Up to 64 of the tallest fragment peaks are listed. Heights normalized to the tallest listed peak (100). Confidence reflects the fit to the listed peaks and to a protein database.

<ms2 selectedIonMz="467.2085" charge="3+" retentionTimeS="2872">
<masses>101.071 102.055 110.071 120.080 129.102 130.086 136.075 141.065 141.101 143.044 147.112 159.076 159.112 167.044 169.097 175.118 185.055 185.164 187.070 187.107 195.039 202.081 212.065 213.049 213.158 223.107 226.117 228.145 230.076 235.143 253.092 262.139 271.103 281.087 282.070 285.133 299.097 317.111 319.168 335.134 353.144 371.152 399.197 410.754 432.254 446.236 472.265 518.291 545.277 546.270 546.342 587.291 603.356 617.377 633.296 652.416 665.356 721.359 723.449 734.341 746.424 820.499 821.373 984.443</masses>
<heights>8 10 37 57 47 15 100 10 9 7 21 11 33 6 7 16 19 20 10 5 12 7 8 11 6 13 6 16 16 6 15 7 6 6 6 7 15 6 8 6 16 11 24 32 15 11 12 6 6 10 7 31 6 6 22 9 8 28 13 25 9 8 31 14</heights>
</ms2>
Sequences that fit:
1) DNSVYSTSFHDK - very high
PTMs: none
Calculated monoisotopic mass: 1398.6052 Da
Error: -1.1 ppm
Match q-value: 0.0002
Labelled peaks: Imm-H = 110.071, Imm-F = 120.080, y1-18 = 129.102, y1-17 = 130.086, Imm-Y = 136.075, y1 = 147.112, internal-SV-28 = 159.112, internal-SV-18 = 169.097, internal-SV = 187.107, a2 = 202.081, b2-18 = 212.065, b2-17 = 213.049, b2 = 230.076, internal-HD = 253.092, y2 = 262.139, internal-FH = 285.133, b3-18 = 299.097, b3 = 317.111, y3 = 399.197, y4 = 546.270, y5 = 633.296, y6 = 734.341, y7 = 821.373, y8 = 984.443

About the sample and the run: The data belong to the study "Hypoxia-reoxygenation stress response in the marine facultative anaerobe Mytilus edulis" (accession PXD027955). Sample source (organism): Mytilus edulis. Sample conditions: material: digestive gland mitochondria; extract: phosphoprotein enrichment; treatment: normoxic control. Cleavage enzyme: trypsin. Note that the instrument was Q Exactive.